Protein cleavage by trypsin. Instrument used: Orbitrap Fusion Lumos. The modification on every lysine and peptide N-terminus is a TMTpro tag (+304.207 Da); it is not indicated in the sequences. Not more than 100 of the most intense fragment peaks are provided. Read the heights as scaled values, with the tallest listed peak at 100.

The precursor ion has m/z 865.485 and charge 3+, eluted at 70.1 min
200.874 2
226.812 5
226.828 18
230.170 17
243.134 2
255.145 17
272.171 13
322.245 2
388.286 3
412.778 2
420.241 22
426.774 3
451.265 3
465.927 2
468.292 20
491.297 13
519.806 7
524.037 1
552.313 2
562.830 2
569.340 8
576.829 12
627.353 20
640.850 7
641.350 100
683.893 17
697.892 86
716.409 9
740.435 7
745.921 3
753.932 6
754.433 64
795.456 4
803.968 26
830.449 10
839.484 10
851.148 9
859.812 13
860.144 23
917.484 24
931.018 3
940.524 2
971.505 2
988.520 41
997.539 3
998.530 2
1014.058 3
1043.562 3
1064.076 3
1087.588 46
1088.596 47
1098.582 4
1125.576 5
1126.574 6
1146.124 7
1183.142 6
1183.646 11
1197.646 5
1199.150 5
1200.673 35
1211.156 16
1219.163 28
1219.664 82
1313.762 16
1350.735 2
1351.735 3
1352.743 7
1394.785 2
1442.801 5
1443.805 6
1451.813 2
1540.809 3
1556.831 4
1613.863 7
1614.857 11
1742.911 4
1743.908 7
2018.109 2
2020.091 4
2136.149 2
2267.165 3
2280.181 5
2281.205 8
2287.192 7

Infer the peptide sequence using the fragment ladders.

Precursor record: m/z 865.485 | charge 3+ | neutral mass 2593.433 Da.

y ladder as read from the C-terminus, with water plus a proton (19.018) as the base:
y2 272.171: +253.153 = possibly P + R
y4 468.292: +196.121 = possibly P + V
y5 569.340: +101.048 = T
y6 716.409: +147.069 = F
y7 830.449: +114.040 = N
y8 917.484: +87.035 = S
y9 988.520: +71.036 = A
y10 1087.588: +99.068 = V
y11 1200.673: +113.085 = L/I
y12 1313.762: +113.089 = L/I
y13 1442.801: +129.039 = E
y14 1556.831: +114.030 = N
y15 1613.863: +57.032 = G
y16 1742.911: +129.048 = E
Between the last y ion and the whole peptide (MH+): 851.53 = possibly D + K(+304.21), after taking off the terminal +304.21

The b series is read from the N-terminus and starts from a proton (1.007):
b1 420.241: +419.234 = D with the terminal +304.21
b? 1394.785: +974.544 = unidentified residues

Joining the ladders at b 420.241 and y 1742.911: 432.30 = K(+304.21)

These singly charged ions give only part of the sequence: DKEGNELLVASNFT[196.121 Da][253.153 Da]. L stands for leucine or isoleucine, which have the same mass.

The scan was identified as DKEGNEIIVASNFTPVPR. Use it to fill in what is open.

196.121: PV, 196.121 by calculation
253.153: PR, 253.154 by calculation
The whole peptide comes to 2593.436 Da, against 2593.433 measured.

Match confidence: 0.99
Matched peaks: 272.171 is y(2) | 468.292 is y(4) | 569.340 is y(5) | 716.409 is y(6) | 830.449 is y(7) | 917.484 is y(8) | 988.520 is y(9) | 1087.588 is y(10) | 1200.673 is y(11) | 1313.762 is y(12) | 1442.801 is y(13) | 1556.831 is y(14) | 1613.863 is y(15) | 1742.911 is y(16) | 420.241 is b(1) | 426.774 is b(2)++ | 491.297 is b(3)++ | 519.806 is b(4)++ | 576.829 is b(5)++ | 641.350 is b(6)++ | 1394.785 is b(7) | 697.892 is b(7)++ | 754.433 is b(8)++ | 803.968 is b(9)++ | 839.484 is b(10)++ | 1064.076 is b(14)++ | 255.145 is y(2)-NH3 | 451.265 is y(4)-NH3 | 552.313 is y(5)-NH3 | 1183.646 is y(11)-NH3 | 745.921 is b(8)-NH3++ | 795.456 is b(9)-NH3++ | 931.018 is b(12)-H2O++ | 859.812 is p-NH3+++ | 243.134 is internal EI | 860.144 is p-NH3+++ M+1 | 1088.596 is y(10) M+1 | 1443.805 is y(13) M+1 | 1614.857 is y(15) M+1 | 1743.908 is y(16) M+1